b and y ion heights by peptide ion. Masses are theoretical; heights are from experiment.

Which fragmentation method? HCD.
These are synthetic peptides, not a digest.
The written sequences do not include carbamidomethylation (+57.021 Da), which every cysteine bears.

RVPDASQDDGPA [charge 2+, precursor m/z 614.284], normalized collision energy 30
m/z 187.108 intensité 100 "y2"
m/z 244.129 intensité 27 "y3"
m/z 256.177 intensité 28 "b2"
m/z 359.156 intensité 6 "y4"
m/z 468.257 intensité 18 "b4"
m/z 539.294 intensité 25 "b5"
m/z 569.760 intensité 8 "b11++"
m/z 626.326 intensité 16 "b6"
m/z 754.384 intensité 21 "b7"
m/z 869.411 intensité 17 "b8"
m/z 972.391 intensité 8 "y10"
m/z 984.438 intensité 36 "b9"
m/z 1041.460 intensité 99 "b10"

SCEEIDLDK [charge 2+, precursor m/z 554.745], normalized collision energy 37
m/z 147.113 intensité 63 "y1"
m/z 248.070 intensité 75 "b2"
m/z 262.140 intensité 100 "y2"
m/z 375.224 intensité 80 "y3"
m/z 377.113 intensité 18 "b3"
m/z 490.251 intensité 87 "y4"
m/z 506.155 intensité 7 "b4"
m/z 603.335 intensité 56 "y5"
m/z 732.377 intensité 54 "y6"
m/z 734.266 intensité 2 "b6"
m/z 861.420 intensité 60 "y7"
m/z 1021.451 intensité 3 "y8"

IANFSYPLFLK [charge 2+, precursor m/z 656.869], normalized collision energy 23
m/z 147.113 intensité 6 "y1"
m/z 185.128 intensité 35 "b2"
m/z 260.197 intensité 7 "y2"
m/z 299.171 intensité 38 "b3"
m/z 407.265 intensité 5 "y3"
m/z 446.240 intensité 19 "b4"
m/z 507.787 intensité 5 "y8++"
m/z 533.272 intensité 4 "b5"
m/z 564.808 intensité 39 "y9++"
m/z 600.327 intensité 14 "y10++"
m/z 617.402 intensité 34 "y5"
m/z 696.335 intensité 3 "b6"
m/z 780.465 intensité 37 "y6"
m/z 867.497 intensité 100 "y7"
m/z 1014.566 intensité 43 "y8"
m/z 1053.540 intensité 3 "b9"
m/z 1128.609 intensité 61 "y9"
m/z 1166.625 intensité 2 "b10"
m/z 1199.646 intensité 17 "y10"